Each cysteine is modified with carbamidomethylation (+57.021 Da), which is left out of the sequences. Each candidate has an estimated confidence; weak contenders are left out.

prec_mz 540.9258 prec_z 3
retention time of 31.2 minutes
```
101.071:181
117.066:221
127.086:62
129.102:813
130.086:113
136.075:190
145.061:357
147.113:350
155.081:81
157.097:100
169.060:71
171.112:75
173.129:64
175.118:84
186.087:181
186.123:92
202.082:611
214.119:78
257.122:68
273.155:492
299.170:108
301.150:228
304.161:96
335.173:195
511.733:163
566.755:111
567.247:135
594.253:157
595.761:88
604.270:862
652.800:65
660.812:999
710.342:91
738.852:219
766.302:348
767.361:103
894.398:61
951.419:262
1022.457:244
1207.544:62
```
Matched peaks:
m/z 101.071: imm(Q)
m/z 117.066: a2+
m/z 129.102: y1-H2O+
m/z 130.086: y1-NH3+
m/z 145.061: b2+
m/z 147.113: y1+
m/z 157.097: int. GV
m/z 171.112: int. LG
m/z 186.087: int. GQ
m/z 186.123: int. GK
m/z 202.082: b3+
m/z 214.119: int. GGV
m/z 257.122: int. GQA
m/z 273.155: a4+
m/z 299.170: int. LGQ
m/z 301.150: b4+
m/z 335.173: y3+
m/z 511.733: y11++
m/z 566.755: y12-H2O++
m/z 567.247: y12-NH3++
m/z 594.253: y6+
m/z 595.761: y13-NH3++
m/z 604.270: y13++
m/z 660.812: y14++
m/z 710.342: y15++
m/z 738.852: y16++
m/z 766.302: y8+
m/z 767.361: y17++
m/z 894.398: y9+
m/z 951.419: y10+
m/z 1022.457: y11+
m/z 1207.544: y13+
First choice: SGGVLGQAGKGDGSDGMK (prob. 99%)
Formula: C64H109N21O26S
Calculated mass: 1619.7573 Da
Backbone bonds with an ion: 12 of 17
Residues whose order the peaks leave open: G6-Q7, G11-D12, G13-D15, G16-M17

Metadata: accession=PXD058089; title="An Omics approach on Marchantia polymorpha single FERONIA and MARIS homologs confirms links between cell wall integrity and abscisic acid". The sample was sourced from Marchantia polymorpha. Conditions of this sample: run type: fraction series; material: thallus with rhizoids; pooled conditions: Tak-1, Tak-2, Mpfer-1, Mpmri-1; extract: strong cation exchange fractionation; fraction: SCX fraction 6. The digestion used trypsin. MS instrument: Q Exactive Plus | fragmentation: HCD.